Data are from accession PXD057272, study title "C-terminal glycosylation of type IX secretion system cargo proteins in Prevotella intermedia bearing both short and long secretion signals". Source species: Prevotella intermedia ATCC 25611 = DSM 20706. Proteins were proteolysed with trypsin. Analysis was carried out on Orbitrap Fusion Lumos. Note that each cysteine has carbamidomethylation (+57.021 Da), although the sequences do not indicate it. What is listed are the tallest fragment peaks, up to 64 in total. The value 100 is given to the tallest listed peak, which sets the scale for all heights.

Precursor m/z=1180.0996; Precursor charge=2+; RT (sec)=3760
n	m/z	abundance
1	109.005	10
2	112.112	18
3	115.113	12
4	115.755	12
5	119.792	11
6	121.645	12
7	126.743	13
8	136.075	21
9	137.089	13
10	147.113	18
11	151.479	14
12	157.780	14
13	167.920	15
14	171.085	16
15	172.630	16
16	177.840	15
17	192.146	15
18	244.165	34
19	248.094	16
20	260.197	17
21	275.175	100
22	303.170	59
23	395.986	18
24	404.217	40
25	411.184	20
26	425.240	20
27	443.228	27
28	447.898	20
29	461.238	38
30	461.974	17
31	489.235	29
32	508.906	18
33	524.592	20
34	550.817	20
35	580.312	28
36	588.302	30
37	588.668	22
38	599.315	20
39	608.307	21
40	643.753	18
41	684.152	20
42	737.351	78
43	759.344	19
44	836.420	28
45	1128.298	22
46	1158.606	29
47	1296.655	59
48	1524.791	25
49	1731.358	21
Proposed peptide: [Delta:H(2)C(2)]-YLTGFEVLNPDLVICHLDSK (very likely, 90%)
Modifications: an acetaldehyde adduct on the N-terminus
Theoretical neutral mass: 2358.1930 Da
Error: -3.5 ppm
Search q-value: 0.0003
Protein's organism: Prevotella intermedia
Neutral mass: 2358.185 Da
Order taken from the database: Y1-L2, L8-N9, P10-I14, H16-S19
Assigned peaks: 147.113: y1 +K, 599.315: y5, 759.344: y6 +C, 1296.655: y11, 303.170: b2 +[Delta:H(2)C(2)]-YL, 404.217: b3 +T, 461.238: b4 +G, 608.307: b5 +F, 737.351: b6 +E, 836.420: b7 +V, 443.228: b4-H2O, 275.175: a2, 580.312: a5, 425.240: PDLV internal, 136.075: Imm-Y